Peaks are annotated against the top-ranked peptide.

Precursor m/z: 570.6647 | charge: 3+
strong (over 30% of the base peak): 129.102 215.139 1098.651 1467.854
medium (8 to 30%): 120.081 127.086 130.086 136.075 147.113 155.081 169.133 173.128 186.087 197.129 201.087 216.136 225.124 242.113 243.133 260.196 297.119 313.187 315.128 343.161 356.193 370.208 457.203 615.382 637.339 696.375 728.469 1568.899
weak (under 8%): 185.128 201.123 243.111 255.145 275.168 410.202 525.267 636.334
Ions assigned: int GP-CO (127.086), y1-H2O (129.102), y1-NH3 (130.086), y1 (147.113), int GP (155.081), a2 (215.139), b2-H2O (225.124), int GPS (242.113), int QN (243.111), b2 (243.133), y2 (260.196), int PSK (313.187), int TGPS (343.161), int IQN (356.193), int GPSK (370.208), y5 (615.382), y6 (728.469), y10 (1098.651), y14 (1467.854), y15 (1568.899)
Peptide candidates: {"(ac)-VTGPSKPSSVIQNIIK": "speculative, 35%", "other": "fair, 65%"}

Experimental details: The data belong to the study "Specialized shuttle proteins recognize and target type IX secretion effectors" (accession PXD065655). Sample organism: Flavobacterium johnsoniae. Conditions of this sample: strain: CJ1827 (streptomycin-resistant derivative of ATCC 17061); material: cell lysate; medium: Casitone Yeast Extract (CYE); extract: anti-GFP co-immunoprecipitation after DSSO cross-linking. Protein cleavage by trypsin. The mass spectrometer was Q Exactive Plus. Multiply charged fragments may be listed at their singly charged m/z, since the data were charge-deconvoluted.